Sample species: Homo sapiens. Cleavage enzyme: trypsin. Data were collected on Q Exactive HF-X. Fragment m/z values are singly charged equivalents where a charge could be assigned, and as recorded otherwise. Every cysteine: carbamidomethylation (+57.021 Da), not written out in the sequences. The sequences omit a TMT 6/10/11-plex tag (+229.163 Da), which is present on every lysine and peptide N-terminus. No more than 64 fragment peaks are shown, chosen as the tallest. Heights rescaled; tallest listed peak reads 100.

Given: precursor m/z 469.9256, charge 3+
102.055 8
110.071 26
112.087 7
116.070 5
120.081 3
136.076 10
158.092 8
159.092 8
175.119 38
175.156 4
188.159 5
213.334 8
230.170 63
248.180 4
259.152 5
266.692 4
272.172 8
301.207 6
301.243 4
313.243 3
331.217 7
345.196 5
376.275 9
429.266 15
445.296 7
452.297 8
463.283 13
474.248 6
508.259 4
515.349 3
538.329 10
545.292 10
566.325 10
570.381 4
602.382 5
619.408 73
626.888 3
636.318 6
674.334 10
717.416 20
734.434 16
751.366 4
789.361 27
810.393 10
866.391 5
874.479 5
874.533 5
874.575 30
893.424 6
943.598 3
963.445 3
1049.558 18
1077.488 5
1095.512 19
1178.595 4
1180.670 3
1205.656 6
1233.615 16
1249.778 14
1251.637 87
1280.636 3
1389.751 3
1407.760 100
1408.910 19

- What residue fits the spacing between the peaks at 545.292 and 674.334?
  A residue mass of 129.043, that of glutamate (E), matches the observed gap of 129.042.

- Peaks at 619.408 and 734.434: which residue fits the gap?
  Measured gap 115.026 versus residue mass 115.027: a match to aspartate (D).

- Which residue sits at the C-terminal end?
  The residue is arginine (R).

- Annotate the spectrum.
  175.12  y1 +R
266.69  y2²⁺ +K
619.41  y3 +S
734.43  y4 +D
1049.56  y6 +WE
545.29  b2 +EW
674.33  b3 +E
789.36  b4 +D
158.09  y1-NH3
515.35  y2-NH3
602.38  y3-NH3
331.22  a1
1407.76  p
102.06  imm(E)
112.09  imm(R-NH3)
159.09  imm(W)
230.17  tag ion

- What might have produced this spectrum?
    EWEDSKR - near certain

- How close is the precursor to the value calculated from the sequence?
  -0.7 ppm, based on a calculated m/z of 469.9259.

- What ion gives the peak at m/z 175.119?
  m/z 175.119: y1, the last residue (R), charge 1+.